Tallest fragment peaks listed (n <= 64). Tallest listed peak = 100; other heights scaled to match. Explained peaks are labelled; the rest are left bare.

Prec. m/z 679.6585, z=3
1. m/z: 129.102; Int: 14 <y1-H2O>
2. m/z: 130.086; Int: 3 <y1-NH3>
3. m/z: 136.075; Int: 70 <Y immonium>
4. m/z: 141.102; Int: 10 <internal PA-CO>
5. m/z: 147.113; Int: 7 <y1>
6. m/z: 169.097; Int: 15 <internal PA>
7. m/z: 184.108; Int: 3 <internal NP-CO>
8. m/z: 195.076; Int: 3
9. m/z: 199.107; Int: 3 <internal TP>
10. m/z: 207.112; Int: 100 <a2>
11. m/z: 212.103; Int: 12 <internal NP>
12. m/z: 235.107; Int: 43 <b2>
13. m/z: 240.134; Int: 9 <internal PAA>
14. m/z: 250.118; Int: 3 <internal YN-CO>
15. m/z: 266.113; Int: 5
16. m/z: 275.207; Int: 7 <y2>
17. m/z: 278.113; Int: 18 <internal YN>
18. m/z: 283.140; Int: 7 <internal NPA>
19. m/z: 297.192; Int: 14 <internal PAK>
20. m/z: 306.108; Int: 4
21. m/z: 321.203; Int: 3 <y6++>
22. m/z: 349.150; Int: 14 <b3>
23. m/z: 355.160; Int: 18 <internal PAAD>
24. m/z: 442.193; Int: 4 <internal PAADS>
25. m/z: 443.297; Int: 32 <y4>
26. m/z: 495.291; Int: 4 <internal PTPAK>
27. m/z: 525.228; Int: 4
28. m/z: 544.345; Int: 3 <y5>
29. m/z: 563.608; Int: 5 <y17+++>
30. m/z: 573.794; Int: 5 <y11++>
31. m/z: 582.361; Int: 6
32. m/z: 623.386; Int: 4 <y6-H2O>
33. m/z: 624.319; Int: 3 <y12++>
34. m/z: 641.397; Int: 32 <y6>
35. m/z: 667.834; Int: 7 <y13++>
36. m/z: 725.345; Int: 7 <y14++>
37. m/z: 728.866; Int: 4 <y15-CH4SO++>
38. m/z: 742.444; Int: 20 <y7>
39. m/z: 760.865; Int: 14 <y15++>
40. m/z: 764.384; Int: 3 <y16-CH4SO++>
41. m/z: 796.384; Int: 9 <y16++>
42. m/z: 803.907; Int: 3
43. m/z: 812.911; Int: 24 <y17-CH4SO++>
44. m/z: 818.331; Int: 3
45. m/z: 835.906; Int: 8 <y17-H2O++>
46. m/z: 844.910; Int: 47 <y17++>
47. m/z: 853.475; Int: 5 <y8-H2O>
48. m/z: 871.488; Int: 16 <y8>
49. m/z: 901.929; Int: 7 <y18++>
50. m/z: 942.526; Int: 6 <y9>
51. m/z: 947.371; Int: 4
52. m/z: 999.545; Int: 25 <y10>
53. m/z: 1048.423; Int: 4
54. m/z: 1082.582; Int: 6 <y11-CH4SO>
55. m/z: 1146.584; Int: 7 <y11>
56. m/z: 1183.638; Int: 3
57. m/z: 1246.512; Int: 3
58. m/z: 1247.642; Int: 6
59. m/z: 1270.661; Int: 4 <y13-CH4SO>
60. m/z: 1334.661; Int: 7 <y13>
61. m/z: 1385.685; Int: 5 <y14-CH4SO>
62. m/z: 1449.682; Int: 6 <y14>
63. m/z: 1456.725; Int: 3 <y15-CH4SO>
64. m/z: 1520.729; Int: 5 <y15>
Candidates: {"AYNPAADSTM(ox)GAETPTPAKK": "99%"}
PTMs: oxidation on M10
Monoisotopic mass: 2035.9521 Da
Error: +0.8 ppm
Matched intensity: 93%
Backbone bonds with an ion: 17 of 19
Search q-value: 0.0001
Species: Marchantia polymorpha
Stretches of unproven order: A1-Y2, P17-A18

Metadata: Species sampled: Marchantia polymorpha. Proteins were cut into peptides with trypsin. How were the spectra acquired? On Orbitrap Exploris 480, using HCD.